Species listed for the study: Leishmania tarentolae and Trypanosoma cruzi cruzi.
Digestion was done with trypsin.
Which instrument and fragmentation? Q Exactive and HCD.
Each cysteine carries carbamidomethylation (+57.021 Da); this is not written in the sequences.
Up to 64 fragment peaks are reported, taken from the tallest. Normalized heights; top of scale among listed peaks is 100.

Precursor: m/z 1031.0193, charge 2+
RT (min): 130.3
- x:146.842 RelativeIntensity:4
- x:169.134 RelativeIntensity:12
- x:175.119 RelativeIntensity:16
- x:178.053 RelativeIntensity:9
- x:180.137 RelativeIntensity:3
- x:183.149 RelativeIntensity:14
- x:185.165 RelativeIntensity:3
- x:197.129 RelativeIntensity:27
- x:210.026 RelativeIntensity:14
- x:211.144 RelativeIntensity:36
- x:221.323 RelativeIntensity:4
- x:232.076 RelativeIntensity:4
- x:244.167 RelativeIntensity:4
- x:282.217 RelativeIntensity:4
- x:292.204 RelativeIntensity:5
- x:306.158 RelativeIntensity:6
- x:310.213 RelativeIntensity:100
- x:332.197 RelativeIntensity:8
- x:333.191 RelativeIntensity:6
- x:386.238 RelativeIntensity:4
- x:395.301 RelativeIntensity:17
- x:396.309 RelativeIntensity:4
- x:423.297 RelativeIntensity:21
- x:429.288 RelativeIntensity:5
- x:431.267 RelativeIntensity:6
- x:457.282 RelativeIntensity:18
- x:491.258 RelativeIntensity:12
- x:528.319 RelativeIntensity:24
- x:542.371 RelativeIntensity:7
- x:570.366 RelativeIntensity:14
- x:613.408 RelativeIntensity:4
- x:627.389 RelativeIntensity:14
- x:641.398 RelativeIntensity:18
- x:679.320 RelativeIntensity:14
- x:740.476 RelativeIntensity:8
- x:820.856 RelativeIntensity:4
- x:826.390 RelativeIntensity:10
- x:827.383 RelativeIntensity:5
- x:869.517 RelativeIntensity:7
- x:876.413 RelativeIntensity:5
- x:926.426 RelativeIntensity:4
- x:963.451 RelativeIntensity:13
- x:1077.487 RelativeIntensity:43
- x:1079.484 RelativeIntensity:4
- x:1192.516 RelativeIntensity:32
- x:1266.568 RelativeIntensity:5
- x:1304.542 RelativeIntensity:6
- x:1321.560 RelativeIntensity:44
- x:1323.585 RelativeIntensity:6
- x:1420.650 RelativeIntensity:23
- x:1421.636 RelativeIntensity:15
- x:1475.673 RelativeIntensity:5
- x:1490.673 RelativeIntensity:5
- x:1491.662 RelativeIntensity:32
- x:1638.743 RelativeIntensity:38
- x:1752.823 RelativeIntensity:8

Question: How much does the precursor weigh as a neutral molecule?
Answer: The expression (m/z − 1.00728) × 2 evaluates to 2060.024 Da.

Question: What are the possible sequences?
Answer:
#1 LPVIFAVEN[Deamidated]NHFGMGTSAR (85%)
#2 LPVIFAVENN[Deamidated]HFGMGTSAR (10%)
The peaks do not settle the modification site.

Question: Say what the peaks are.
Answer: 169.13: int PV-28 | 175.12: y1 | 183.15: a2 | 197.13: int PV | 211.14: b2 | 282.22: a3 | 292.20: b3-18 | 310.21: b3 | 332.20: int IFA | 333.19: y3 | 395.30: a4 | 423.30: b4 | 431.27: int VIFA | 457.28: int PVIF | 491.26: y5 | 528.32: int PVIFA | 542.37: a5 | 570.37: b5 | 613.41: a6 | 627.39: int PVIFAV | 641.40: b6 | 679.32: y7 | 740.48: b7 | 826.39: y8 | 869.52: b8 | 876.41: y16^2+ | 963.45: y9 | 1077.49: y10 | 1192.52: y11 | 1304.54: y12-17 | 1321.56: y12 | 1491.66: y14 | 1638.74: y15

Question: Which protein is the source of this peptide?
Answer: pyruvate dehydrogenase (acetyl-transferring) (LtaPh_1813400, A0A640KF87, Leishmania tarentolae), residues 207 to 225.

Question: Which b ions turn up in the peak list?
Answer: b2, b3, b4, b5, b6, b7 and b8.

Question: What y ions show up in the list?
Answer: y1, y3, y5, y7, y8, y9, y10, y11, y12, y14, y15 and y16.

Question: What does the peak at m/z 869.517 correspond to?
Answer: Peak m/z 869.517 -> b8: the first 8 residues (LPVIFAVE), charge 1+.